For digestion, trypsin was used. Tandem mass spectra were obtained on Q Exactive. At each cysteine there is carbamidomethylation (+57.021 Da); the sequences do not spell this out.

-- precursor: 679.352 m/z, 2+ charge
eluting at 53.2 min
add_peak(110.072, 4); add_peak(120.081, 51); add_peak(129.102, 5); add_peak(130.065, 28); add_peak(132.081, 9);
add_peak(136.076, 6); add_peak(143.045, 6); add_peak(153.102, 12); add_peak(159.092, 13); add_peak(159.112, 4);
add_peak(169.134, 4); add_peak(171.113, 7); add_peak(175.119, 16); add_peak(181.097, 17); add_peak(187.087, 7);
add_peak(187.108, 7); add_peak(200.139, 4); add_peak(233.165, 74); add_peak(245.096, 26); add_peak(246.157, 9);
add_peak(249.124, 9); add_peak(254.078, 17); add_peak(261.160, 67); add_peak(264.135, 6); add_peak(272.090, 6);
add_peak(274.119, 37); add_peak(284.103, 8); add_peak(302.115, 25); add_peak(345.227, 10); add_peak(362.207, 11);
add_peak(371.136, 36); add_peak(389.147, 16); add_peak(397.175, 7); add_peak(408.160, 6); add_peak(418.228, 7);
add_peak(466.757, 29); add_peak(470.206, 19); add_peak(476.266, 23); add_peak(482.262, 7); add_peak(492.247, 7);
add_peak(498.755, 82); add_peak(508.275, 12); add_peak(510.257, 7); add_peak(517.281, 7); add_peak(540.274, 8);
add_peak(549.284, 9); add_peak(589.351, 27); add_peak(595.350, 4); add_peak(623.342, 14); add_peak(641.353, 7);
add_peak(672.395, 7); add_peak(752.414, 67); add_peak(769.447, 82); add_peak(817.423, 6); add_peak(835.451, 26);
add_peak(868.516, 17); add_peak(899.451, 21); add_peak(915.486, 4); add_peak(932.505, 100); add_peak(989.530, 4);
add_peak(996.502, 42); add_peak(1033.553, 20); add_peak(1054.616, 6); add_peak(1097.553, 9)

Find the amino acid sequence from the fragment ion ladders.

Since the precursor at m/z 679.352 has charge 2+, its neutral mass is 1356.689 Da.

The y ladder begins at 19.018 (water plus a proton) and is read from the C-terminus:
y1 175.119: +156.101 = R
y2 246.157: +71.038 = A
y3 345.227: +99.070 = V
y4 476.266: +131.039 = M
y5 589.351: +113.085 = L/I
y6 752.414: +163.063 = Y
y7 899.451: +147.037 = M(+15.99)
y8 996.502: +97.051 = P
y9 1097.553: +101.051 = T
The whole peptide (MH+) lies 260.14 above the last y ion, matching perhaps F + L/I (order unknown)

In the b series, reading runs from the N-terminus and begins at a proton (1.007):
b2 261.160: +260.153 = perhaps F + L/I (order unknown)
b3 362.207: +101.047 = T

Reading, N- to C-terminus: <gap 260.153>TPM[Oxidation]YLMVAR (unresolved stretches are given as masses). L stands for leucine or isoleucine, which have the same mass.

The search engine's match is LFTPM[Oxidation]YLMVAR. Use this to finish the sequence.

260.153 = LF (calculated 260.152)
Whole peptide: calculated 1356.693 Da, measured 1356.689.

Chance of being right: 0.99
Matched peaks: 932.505 -> y8-CH4SO, 498.755 -> y8++, 233.165 -> a2, 261.160 -> b2, 752.414 -> y6, 120.081 -> imm F, 996.502 -> y8, 466.757 -> y8-CH4SO++, 589.351 -> y5, 245.096 -> int PM[Oxidation], 835.451 -> y7-CH4SO, 476.266 -> y4, 899.451 -> y7, 1033.553 -> y9-CH4SO, 175.119 -> y1, 362.207 -> b3, 345.227 -> y3, 246.157 -> y2, 1097.553 -> y9, 549.284 -> y9++, 249.124 -> int FT, 540.274 -> y9-H2O++, 517.281 -> y9-CH4SO++, 171.113 -> int VA, 408.160 -> int PM[Oxidation]Y, 136.076 -> imm Y